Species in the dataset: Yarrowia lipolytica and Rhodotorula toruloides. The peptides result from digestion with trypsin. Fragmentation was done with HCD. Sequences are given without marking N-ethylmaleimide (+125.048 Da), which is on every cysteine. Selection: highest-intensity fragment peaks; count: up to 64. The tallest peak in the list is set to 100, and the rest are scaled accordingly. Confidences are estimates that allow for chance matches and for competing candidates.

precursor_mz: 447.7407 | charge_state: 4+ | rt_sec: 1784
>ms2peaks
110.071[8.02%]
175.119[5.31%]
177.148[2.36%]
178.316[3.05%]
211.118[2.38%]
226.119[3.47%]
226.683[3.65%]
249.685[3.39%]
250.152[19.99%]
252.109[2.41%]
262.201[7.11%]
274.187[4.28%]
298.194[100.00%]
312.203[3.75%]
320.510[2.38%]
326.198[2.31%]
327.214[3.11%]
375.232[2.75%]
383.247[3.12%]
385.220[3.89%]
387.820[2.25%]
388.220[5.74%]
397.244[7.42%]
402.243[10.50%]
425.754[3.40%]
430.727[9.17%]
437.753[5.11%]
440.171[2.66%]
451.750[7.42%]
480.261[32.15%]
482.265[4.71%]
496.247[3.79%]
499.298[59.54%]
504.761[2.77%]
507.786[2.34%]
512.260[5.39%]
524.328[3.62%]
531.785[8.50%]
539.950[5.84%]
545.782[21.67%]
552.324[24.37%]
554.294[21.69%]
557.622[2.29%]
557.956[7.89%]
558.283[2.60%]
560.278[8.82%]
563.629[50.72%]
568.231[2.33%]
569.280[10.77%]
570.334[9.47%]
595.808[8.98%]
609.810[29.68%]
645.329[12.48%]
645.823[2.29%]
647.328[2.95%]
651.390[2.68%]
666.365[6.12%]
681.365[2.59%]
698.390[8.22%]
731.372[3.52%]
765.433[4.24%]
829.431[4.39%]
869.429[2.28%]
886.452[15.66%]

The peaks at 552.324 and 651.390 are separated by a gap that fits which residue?
The spacing comes out at 99.066. That corresponds to valine (V), residue mass 99.068.

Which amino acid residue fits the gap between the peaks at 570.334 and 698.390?
The distance between the peaks is 128.056, which fits the residue mass of glutamine (Q), 128.059.

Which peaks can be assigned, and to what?
* 175.119 = y1 +R
* 274.187 = y2 +V
* 402.243 = y3 +Q
* 499.298 = y4 +P
* 250.152 = y4^2
* 570.334 = y5 +A
* 698.390 = y6 +Q
* 829.431 = y7 +M
* 886.452 = y8 +G
* 512.260 = y9^2 +H
* 569.280 = y11^2 +GG
* 647.328 = y13^2 +GV
* 731.372 = y15^2 +PA
* 539.950 = y16^3 +R
* 563.629 = y17^3 +A
* 327.214 = b3 +VAR
* 552.324 = b6 +PAG
* 651.390 = b7 +V
* 326.198 = b7^2
* 765.433 = b9 +GG
* 451.750 = b10^2 +H
* 480.261 = b11^2 +G
* 320.510 = b11^3
* 545.782 = b12^2 +M
* 609.810 = b13^2 +Q
* 645.329 = b14^2 +A
* 385.220 = y3-NH3
* 681.365 = y6-NH3
* 869.429 = y8-NH3
* 524.328 = a6
* 226.119 = int(PQ)
* 252.109 = int(GGH)
* 110.071 = imm H

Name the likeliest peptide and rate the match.
VARPAGVGGHGMQAPQVR - 99%

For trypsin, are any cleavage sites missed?
Missed cleavages: none.

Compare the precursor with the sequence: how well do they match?
theoretical_mz=447.7416; error=-2.0 ppm.

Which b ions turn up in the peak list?
b3, b6, b7, b9, b10, b11, b12, b13 and b14.